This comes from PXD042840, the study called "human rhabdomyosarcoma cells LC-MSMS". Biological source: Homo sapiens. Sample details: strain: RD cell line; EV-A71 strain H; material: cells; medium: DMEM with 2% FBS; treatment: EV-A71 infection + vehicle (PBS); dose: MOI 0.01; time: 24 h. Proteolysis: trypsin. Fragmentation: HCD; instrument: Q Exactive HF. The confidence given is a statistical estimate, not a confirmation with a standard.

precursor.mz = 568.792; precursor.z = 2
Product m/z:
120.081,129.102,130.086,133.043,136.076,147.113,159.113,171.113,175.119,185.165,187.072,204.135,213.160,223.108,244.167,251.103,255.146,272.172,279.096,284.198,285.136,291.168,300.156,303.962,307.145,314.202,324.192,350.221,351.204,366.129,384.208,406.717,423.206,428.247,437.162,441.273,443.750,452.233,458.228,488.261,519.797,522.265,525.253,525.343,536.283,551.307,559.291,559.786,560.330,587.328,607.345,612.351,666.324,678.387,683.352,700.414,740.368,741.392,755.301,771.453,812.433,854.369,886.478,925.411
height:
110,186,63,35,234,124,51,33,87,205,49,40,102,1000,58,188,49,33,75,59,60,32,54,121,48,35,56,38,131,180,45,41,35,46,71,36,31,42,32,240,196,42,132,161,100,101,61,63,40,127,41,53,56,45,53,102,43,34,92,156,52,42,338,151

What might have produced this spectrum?
SYDALVHFGK (prob. 99%)

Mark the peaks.
147.113	y1+
204.135	y2+
351.204	y3+
488.261	y4+
587.328	y5+
700.414	y6+
771.453	y7+
886.478	y8+
251.103	b2+
366.129	b3+
437.162	b4+
129.102	y1-H2O+
130.086	y1-NH3+
223.108	a2+
559.786	p-H2O++
185.165	int(LV-CO)
187.072	int(DA)
213.160	int(LV)
279.096	int(YD)
284.198	int(ALV)
285.136	int(HF)
300.156	int(DAL)
350.221	int(LVH)
120.081	imm. F
136.076	imm. Y

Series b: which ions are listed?
b2, b3 and b4.

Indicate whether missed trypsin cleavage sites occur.
No, none.